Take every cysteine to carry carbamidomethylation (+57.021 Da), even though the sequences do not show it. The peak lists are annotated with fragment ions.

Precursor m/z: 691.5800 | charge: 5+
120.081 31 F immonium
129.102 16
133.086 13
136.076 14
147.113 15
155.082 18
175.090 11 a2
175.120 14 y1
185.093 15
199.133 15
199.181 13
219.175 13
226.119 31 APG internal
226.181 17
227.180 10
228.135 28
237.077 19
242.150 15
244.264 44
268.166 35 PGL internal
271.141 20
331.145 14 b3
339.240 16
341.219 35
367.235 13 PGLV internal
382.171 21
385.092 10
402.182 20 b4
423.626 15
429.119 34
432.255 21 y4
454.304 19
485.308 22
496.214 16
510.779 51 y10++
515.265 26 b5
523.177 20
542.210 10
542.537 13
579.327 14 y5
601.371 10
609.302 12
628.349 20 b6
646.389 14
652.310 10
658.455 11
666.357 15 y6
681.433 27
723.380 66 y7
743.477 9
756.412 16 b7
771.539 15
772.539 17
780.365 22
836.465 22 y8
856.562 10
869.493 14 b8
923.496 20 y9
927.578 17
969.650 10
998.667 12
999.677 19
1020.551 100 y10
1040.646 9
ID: AMQALLQIQQGLQTLQTEAPGLVPSLGSFGISR with an M+1 precursor
Estimated probability: 0.85
Close rivals: anything else, probability 0.15
Elemental formula: C152H254N42O47S; Monoisotopic mass: 3451.8497 Da; Matched intensity: 43%; From protein: Ubiquilin-4 (UBQLN4, Q9NRR5); Position in protein: 465-497; Observed mass: 3452.864 Da (M+1 peak); Order not shown by the fragments: A1-Q3, Q9-V23, G30-S32

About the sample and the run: The specimen is from Homo sapiens. Sample conditions: run type: fraction series; strain: HEK293; material: cells; dose: 250 µg peptide; fraction: 05. Peptides were produced with trypsin as the protease. Fragmentation method: HCD.